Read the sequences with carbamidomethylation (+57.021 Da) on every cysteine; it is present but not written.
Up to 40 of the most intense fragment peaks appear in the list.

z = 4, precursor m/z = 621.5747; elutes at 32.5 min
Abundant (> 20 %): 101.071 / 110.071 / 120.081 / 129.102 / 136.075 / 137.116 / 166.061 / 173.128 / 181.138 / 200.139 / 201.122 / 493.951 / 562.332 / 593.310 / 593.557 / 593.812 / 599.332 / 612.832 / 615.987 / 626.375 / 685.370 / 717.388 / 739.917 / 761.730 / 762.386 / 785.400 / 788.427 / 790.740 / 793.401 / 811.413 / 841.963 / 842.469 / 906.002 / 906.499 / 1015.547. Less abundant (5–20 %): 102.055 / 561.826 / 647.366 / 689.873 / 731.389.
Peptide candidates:
#1 ISGGN[+0.9840]DKQGFPMKQGVLTHGRVR: tentative
#2 ISGGNDKQ[+0.9840]GFPMKQGVLTHGRVR: doubtful
Localization is not certain.
Species: Homo sapiens; Neutral mass: 2482.270 Da
Interpreted peaks under the best match: y10++ at 561.826, y13++ +PMK at 739.917, y15++ +GF at 841.963, y16++ +Q at 906.002, y18+++ +DK at 685.370, y21+++ +GGN[+0.9840] at 761.730, y22+++ +S at 790.740, b2+ +IS at 201.122, a2+ at 173.128, Imm-Q at 101.071, Imm-H at 110.071, Imm-F at 120.081, y10++ isotope at 562.332, y15++ isotope at 842.469, y16++ isotope at 906.499

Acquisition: Species of origin: Homo sapiens. Experimental condition: material: cell lysate; method: SILAC, Q Exactive; silac pair: MCF-10A vs MCF-7. Proteins were subjected to digestion with trypsin. Fragmentation | HCD.